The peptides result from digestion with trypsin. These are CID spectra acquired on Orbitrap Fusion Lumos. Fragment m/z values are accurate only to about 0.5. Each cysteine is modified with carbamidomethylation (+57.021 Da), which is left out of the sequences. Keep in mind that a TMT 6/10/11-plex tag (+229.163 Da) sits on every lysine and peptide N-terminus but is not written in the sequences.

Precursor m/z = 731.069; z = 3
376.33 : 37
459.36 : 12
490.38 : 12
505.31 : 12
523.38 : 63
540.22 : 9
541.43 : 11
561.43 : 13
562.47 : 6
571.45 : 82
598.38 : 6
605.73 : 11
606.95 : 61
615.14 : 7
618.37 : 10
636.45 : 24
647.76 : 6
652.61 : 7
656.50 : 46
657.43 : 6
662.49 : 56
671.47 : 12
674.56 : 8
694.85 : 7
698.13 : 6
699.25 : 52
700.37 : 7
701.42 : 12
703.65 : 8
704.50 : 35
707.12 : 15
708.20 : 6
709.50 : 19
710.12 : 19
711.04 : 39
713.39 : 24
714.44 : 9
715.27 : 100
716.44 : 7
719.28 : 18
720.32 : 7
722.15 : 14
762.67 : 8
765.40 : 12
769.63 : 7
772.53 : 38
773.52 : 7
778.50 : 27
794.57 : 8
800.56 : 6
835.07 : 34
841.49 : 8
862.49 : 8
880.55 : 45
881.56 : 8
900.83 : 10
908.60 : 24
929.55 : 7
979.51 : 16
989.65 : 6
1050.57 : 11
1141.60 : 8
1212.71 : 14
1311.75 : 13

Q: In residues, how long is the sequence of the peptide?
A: Length: 16 residues.

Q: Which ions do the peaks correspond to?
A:
376.33: y1
523.38: y2
636.45: y3
765.40: y4
880.55: y5
979.51: y6
490.38: y6++
1050.57: y7
561.43: y8++
541.43: b3
772.53: b5
1141.60: b9
571.45: b9++
1212.71: b10
606.95: b10++
1311.75: b11
656.50: b11++
778.50: b13++
835.07: b14++
908.60: b15++
505.31: y2-H2O
862.49: y5-H2O
769.63: b13-H2O++
618.37: y9++ or y3-H2O
701.42: b4 or y11-H2O++
773.52: b5 iso1
881.56: y5 iso1

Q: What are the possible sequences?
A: VLVCAPSNAAVDELM(ox)K, high

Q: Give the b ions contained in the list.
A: b3, b5, b9, b10, b11, b13, b14 and b15.

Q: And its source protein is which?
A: Probable helicase senataxin (SETX, Q7Z333), residues 2003 to 2018.

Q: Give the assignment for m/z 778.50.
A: m/z 778.50 is labelled b13++, which refers to the first 13 residues (VLVCAPSNAAVDE), charge 2+.

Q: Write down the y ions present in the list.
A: y1, y2, y3, y4, y5, y6, y7 and y8.